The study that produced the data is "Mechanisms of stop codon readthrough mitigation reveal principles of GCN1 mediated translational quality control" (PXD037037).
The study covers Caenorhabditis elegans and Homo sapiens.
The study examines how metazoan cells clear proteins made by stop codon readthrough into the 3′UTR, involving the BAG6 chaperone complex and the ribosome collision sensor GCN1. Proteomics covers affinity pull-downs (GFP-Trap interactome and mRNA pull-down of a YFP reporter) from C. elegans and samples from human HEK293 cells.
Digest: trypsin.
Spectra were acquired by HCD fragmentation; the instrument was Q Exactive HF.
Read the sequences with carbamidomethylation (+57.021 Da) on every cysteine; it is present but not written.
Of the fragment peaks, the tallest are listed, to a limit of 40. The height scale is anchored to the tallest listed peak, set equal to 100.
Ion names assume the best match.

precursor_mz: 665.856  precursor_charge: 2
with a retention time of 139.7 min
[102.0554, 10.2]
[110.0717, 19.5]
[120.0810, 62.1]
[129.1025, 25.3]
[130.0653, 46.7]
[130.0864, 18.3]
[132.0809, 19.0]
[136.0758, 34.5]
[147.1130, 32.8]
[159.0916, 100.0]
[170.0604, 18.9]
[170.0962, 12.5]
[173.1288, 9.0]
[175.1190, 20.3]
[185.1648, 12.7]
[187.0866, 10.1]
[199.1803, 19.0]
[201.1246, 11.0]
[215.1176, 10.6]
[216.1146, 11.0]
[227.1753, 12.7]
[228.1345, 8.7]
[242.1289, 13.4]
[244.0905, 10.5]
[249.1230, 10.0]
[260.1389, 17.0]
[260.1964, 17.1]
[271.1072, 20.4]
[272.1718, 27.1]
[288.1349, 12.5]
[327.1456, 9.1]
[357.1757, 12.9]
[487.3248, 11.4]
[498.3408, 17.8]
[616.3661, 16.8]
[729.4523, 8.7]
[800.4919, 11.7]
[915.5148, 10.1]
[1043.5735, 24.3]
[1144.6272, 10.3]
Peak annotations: [(147.1130, "y1 +K"), (260.1964, "y2 +I"), (487.3248, "y4 +NI"), (616.3661, "y5 +E"), (729.4523, "y6 +I"), (800.4919, "y7 +A"), (915.5148, "y8 +D"), (1043.5735, "y10 +GA"), (1144.6272, "y11 +T"), (288.1349, "b2 +WT"), (129.1025, "y1-18"), (130.0864, "y1-17"), (327.1456, "b3-18"), (260.1389, "a2"), (357.1757, "internal IEN"), (102.0554, "Imm-E"), (159.0916, "Imm-W")]
Best hit: WTGADAIENIIK - 0.99
Modified residues: none | Formula: C60H95N15O19 | Calculated mass: 1329.6929 Da | Share of listed intensity explained: 44% | Bonds covered: 9 of 11 | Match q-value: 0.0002 | Protein: Probable DNA polymerase delta small subunit (F12F6.7, Q19366) | Location: 355-366 | Species: Caenorhabditis elegans | Neutral mass: 1329.697 Da | Order not shown by the fragments: G3-A4, N9-I10